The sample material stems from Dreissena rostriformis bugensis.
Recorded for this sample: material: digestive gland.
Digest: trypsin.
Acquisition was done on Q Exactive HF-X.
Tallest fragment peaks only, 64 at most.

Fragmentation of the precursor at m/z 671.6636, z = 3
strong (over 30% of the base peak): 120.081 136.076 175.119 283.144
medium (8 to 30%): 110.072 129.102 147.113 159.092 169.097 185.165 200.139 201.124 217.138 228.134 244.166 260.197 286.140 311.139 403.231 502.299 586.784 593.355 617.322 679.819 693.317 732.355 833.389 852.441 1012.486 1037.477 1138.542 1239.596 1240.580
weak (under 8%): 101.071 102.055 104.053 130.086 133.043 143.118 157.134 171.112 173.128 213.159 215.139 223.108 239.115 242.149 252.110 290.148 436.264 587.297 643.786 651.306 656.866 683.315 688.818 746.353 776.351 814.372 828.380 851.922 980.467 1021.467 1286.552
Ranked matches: no reliable match